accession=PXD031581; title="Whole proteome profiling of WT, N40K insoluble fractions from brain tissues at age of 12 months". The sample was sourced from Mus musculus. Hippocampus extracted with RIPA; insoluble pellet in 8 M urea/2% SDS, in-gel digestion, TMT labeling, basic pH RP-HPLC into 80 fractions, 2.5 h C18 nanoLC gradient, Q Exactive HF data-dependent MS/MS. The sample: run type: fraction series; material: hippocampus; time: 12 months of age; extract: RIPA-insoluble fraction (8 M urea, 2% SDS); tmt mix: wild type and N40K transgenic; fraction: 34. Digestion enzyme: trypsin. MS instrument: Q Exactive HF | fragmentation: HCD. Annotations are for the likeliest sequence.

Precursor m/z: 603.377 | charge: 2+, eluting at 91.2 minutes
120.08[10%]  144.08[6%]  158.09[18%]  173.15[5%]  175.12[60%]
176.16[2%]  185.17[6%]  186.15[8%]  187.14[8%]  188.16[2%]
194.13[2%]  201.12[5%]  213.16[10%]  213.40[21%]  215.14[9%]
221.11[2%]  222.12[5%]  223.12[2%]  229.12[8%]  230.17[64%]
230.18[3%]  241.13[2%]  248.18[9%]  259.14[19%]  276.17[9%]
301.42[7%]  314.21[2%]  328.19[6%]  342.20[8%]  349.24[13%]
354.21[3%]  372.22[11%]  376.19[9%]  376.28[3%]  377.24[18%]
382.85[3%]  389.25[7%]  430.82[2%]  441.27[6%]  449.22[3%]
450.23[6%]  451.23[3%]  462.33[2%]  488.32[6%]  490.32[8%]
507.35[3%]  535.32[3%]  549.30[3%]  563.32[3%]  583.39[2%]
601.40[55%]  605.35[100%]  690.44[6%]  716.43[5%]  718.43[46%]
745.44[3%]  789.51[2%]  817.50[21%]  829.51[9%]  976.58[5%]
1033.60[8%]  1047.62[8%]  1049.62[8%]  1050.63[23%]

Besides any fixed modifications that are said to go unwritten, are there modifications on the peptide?
Affirmative: a TMT 6/10/11-plex tag on the N-terminus.

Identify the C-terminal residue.
The residue is arginine (R).

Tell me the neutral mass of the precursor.
The m/z less the proton mass (1.00728), all multiplied by 2, is 1204.739 Da.

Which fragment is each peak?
{"F immonium": 120.08, "y1-NH3": 158.09, "y1": 175.12, "int IV-CO": 185.17, "int LT-CO": 187.14, "int LD-CO": 201.12, "int IV": 213.16, "int LT": 215.14, "int LD": 229.12, "tag ion": 230.17, "y2-NH3": 259.14, "y2": 276.17, "int VLT": 314.21, "int DIV": 328.19, "int LDI": 342.20, "a1": 349.24, "y3-NH3": 372.22, "b1": 377.24, "y3": 389.25, "int LDIV": 441.27, "a2": 462.33, "y4": 488.32, "b2": 490.32, "y5-H2O": 583.39, "y5": 601.40, "b3": 605.35, "a4": 690.44, "y6": 716.43, "b4": 718.43, "a5": 789.51, "b5": 817.50, "y7": 829.51}

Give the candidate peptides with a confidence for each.
1) (+229.16)-FLDIVLTR, secure

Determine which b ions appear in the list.
b1, b2, b3, b4 and b5.